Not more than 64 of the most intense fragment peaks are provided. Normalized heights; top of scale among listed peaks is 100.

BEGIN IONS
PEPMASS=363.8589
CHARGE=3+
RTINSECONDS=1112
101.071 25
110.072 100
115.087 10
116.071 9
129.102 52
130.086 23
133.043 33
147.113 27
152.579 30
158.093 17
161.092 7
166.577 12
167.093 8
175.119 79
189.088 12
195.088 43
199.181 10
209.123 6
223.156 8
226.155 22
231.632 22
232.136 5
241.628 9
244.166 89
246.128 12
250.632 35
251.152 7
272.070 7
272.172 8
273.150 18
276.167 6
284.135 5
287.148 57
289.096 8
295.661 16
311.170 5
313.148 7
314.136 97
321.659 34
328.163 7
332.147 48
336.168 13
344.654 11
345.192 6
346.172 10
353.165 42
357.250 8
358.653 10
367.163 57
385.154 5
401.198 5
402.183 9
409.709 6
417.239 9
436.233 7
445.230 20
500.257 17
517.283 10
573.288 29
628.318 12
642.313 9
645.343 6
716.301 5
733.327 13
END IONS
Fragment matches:
147.113 → y(1) +K
244.166 → y(2) +P
357.250 → y(3) +L
517.283 → y(4) +C[Carbamidomethyl]
645.343 → y(5) +Q
195.088 → b(2) +HG
332.147 → b(3) +H
166.577 → b(3)++
445.230 → b(4) +L
573.288 → b(5) +Q
287.148 → b(5)++
733.327 → b(6) +C[Carbamidomethyl]
367.163 → b(6)++
129.102 → y(1)-H2O
130.086 → y(1)-NH3
226.155 → y(2)-H2O
500.257 → y(4)-NH3
250.632 → y(4)-NH3++
628.318 → y(5)-NH3
314.136 → b(3)-H2O
716.301 → b(6)-NH3
358.653 → b(6)-NH3++
167.093 → a(2)
417.239 → a(4)
223.156 → int HL-CO
251.152 → int HL
289.096 → int QC[Carbamidomethyl]
402.183 → int LQC[Carbamidomethyl]
436.233 → int GHLQ
101.071 → immonium Q
110.072 → immonium H
133.043 → immonium C(cam)
Peptide candidates:
- HGHLQC[Carbamidomethyl]LPK [0.99]
Modified residues: carbamidomethylation on C6
Molecular formula: C47H76N16O12S
Explained intensity: 67%

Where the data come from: Peptides were produced with trypsin as the protease. The mass spectrometer used was Q Exactive HF, with HCD as the fragmentation method.